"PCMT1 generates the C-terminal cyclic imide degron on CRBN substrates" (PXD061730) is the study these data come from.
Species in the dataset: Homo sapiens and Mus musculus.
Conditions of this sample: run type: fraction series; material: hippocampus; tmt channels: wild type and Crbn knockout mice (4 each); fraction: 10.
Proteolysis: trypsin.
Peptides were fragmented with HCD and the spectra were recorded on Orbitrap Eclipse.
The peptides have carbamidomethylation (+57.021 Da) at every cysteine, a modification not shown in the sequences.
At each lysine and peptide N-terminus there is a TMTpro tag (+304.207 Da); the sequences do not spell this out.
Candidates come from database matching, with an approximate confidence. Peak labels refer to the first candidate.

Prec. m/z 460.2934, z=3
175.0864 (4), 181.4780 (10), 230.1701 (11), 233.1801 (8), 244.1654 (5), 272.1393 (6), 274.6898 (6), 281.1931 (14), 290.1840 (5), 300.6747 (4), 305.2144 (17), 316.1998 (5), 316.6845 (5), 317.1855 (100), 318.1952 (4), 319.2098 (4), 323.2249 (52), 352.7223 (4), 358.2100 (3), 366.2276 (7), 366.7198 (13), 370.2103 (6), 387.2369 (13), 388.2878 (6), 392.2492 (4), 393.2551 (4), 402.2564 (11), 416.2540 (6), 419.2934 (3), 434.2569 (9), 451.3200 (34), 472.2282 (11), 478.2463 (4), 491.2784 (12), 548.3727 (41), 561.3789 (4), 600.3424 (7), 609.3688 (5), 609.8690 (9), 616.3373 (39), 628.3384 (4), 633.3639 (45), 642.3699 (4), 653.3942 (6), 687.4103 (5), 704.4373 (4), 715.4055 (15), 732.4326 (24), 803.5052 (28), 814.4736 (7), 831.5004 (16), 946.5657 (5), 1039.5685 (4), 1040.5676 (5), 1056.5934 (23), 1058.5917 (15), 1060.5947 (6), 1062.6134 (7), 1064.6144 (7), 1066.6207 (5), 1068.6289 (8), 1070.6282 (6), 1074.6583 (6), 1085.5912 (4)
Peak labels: 451.3200 y1 +K | 548.3727 y2 +P | 274.6898 y2++ | 633.3639 b3 +RGD | 317.1855 b3++ | 732.4326 b4 +V | 366.7198 b4++ | 831.5004 b5 +V | 416.2540 b5++ | 616.3373 b3-NH3 | 715.4055 b4-NH3 | 358.2100 b4-NH3++ | 814.4736 b5-NH3 | 704.4373 a4 | 803.5052 a5 | 305.2144 intact tag
Best hit: RGDVVPK, probability 85%
Molecular formula: C49[13C]14H109N13[15N]4O16
Calculated mass: 1377.8589 Da
Share of listed intensity explained: 51%
Bonds covered: 4 of 6
Stretches of unproven order: R1-D3